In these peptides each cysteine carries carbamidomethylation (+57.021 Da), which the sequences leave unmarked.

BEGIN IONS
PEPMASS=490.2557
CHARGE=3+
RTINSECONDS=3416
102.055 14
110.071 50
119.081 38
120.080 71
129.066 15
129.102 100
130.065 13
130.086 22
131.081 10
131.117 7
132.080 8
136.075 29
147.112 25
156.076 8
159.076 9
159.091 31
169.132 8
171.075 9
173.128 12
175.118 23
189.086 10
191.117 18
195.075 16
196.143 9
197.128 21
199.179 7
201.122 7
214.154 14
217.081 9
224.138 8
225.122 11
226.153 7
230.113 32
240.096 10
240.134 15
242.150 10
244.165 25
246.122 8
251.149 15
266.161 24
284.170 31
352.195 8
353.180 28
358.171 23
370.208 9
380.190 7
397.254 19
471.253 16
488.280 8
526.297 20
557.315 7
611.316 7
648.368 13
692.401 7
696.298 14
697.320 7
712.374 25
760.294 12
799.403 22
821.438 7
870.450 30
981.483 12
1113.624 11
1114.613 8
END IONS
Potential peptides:
  TQQLQASWELHK - 99%
Mods: none | Chemical formula: C65H101N19O20 | Calculated mass: 1467.7470 Da | Error: -1.2 ppm | Matched intensity: 46% | Measured neutral mass: 1467.745 Da | Stretches of unproven order: T1-Q2
What each peak is:
147.112  y1
284.170  y2
397.254  y3
526.297  y4
712.374  y5
799.403  y6
870.450  y7
230.113  b2
358.171  b3
471.253  b4
129.102  y1-H2O
130.086  y1-NH3
266.161  y2-H2O
981.483  y8-NH3
611.316  y10-H2O^2
370.208  internal QQL
380.190  internal ELH
102.055  immonium E
110.071  immonium H
159.091  immonium W

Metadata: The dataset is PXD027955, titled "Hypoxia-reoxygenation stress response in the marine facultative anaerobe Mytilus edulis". Taxon: Mytilus edulis. Recorded for this sample: material: digestive gland mitochondria; extract: phosphoprotein enrichment; treatment: hypoxia-reoxygenation (10 min anoxia, 15 min reoxygenation). Protease for the digest: trypsin. These spectra were measured on Q Exactive.